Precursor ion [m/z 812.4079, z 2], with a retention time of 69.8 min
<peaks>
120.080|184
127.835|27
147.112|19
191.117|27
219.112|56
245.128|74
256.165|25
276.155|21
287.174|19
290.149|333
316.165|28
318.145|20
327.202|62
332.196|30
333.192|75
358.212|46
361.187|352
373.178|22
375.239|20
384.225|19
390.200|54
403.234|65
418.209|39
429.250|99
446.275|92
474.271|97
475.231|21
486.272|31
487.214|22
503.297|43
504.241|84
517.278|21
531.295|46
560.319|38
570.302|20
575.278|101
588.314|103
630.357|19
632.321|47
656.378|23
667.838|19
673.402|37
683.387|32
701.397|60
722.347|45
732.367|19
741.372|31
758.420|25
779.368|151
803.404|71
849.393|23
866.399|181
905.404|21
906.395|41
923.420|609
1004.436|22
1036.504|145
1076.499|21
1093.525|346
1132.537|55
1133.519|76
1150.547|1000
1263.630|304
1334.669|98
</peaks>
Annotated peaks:
y1+ +K	147.112
y2+ +E	276.155
y3+ +N	390.200
y4+ +N	504.241
y5+ +A	575.278
y6+ +F	722.347
y7+ +G	779.368
y8+ +S	866.399
y9+ +G	923.420
y10+ +L	1036.504
y11+ +G	1093.525
y12+ +G	1150.547
y13+ +L	1263.630
y13++	632.321
y14+ +A	1334.669
y14++	667.838
y15++ +F	741.372
b3+ +AAF	290.149
b4+ +A	361.187
b5+ +L	474.271
b6+ +G	531.295
b7+ +G	588.314
b8+ +L	701.397
b9+ +G	758.420
y4-NH3+	487.214
y9-H2O+	905.404
y9-NH3+	906.395
y11-NH3+	1076.499
y12-H2O+	1132.537
y12-NH3+	1133.519
y15-H2O++	732.367
b7-H2O+	570.302
b8-H2O+	683.387
a4+	333.192
a5+	446.275
a6+	503.297
a7+	560.319
a8+	673.402
prec-H2O++	803.404
AF-CO internal	191.117
AF internal	219.112
FAL internal	332.196
AFAL internal	403.234
immonium F	120.080
Proposed peptide: AAFALGGLGSGFANNEK
Confidence in the match: confident, 99%
Also possible: none close
Modified residues: none
Chemical formula: C72H110N20O23
Intensity explained: 89%
Residues the ladder does not order: none

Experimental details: The study covers Yarrowia lipolytica and Rhodotorula toruloides. Conditions of this sample: strain: IFO0880; material: cells; method: label-free data-dependent acquisition, Orbitrap Fusion Lumos. Digestion: trypsin. MS/MS fragmentation: HCD.